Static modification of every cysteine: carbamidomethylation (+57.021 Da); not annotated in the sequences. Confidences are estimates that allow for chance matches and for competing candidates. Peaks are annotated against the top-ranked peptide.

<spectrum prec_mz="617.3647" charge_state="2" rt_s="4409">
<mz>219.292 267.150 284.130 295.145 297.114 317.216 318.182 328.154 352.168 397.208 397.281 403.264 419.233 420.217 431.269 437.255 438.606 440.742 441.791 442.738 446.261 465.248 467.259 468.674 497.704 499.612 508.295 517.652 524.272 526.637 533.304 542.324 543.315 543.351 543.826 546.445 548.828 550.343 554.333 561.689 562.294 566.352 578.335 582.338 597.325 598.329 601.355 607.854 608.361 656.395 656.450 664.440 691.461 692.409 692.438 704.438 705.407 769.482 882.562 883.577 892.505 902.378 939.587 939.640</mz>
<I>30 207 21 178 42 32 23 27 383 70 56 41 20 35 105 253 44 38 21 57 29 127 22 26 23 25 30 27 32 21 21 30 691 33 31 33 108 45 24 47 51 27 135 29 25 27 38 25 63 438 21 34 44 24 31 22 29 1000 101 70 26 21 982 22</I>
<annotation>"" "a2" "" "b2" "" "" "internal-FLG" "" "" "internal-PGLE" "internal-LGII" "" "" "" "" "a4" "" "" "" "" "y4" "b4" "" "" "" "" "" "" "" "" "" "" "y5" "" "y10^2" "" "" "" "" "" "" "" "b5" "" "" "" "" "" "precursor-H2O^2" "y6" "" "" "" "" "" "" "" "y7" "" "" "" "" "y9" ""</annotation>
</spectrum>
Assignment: FFLGIIPGLEK (60%); or FFLIGIPGLEK (15%)

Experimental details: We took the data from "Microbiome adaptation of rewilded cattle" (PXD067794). The analysed material came from Bos taurus. The sample: material: feces; setting: rewilded free-ranging herd, forest and coastal foraging; extract: microbial cell protein, in-gel tryptic digest. The protein sample was treated with trypsin for digestion. What were the spectra measured on? timsTOF Pro.